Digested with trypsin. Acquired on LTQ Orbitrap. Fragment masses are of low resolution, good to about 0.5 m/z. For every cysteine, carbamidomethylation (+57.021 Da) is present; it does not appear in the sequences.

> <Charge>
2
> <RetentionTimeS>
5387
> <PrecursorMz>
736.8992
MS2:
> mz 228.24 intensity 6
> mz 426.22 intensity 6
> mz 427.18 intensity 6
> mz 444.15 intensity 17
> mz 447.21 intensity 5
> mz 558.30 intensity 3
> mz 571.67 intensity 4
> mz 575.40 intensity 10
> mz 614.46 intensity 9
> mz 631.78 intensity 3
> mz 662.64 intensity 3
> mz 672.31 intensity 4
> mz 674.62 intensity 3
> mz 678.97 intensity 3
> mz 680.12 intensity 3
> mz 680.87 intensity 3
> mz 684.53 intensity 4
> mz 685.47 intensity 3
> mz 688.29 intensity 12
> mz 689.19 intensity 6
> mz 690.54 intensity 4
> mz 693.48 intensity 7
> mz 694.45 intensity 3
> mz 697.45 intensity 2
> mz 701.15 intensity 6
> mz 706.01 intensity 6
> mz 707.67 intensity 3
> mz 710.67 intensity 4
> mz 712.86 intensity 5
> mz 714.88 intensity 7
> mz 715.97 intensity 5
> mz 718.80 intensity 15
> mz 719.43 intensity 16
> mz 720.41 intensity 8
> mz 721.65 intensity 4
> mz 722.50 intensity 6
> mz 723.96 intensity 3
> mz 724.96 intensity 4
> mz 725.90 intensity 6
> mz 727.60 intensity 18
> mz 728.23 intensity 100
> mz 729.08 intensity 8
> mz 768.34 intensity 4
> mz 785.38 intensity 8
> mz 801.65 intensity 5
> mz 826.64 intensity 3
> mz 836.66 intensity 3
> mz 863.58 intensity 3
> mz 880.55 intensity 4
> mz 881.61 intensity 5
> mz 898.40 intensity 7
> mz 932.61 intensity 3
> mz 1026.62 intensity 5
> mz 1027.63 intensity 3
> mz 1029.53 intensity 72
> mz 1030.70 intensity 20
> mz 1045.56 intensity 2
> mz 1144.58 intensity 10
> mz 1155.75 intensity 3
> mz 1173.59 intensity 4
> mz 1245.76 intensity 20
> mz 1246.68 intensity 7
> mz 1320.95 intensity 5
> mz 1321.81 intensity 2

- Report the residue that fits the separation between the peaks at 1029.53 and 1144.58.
  Peak-to-peak difference 115.05; matches aspartate (D), residue mass 115.03.

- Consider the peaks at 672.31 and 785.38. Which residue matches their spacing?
  The residue mass of leucine or isoleucine (L/I) is 113.08, which matches the gap of 113.07.

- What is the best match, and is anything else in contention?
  {"LNTDPMLLQFFK[+6.0201]": "firm"}

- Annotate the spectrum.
  728.23 is p-H2O++, 1029.53 is y8, 1030.70 is y8 isotope, 1245.76 is y10, 444.15 is b4, 688.29 is y5, 575.40 is y4, 1144.58 is y9, 614.46 is y10-H2O++, 785.38 is b7, 898.40 is b8, 1246.68 is y10 isotope, 427.18 is b4-NH3, 228.24 is b2, 689.19 is y5 isotope, 426.22 is b4-H2O, 1026.62 is b9, 447.21 is y3, 672.31 is b6, 768.34 is b7-NH3, 1173.59 is b10, 1027.63 is b9 isotope, 932.61 is y7, 558.30 is y4-NH3

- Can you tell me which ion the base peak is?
  Assignment for m/z 728.23: p-H2O++, i.e. the whole peptide after loss of water.

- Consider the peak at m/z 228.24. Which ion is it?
  At m/z 228.24: b2, corresponding to the first 2 residues (LN), charge 1+.

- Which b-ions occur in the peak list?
  b2, b4, b6, b7, b8, b9 and b10.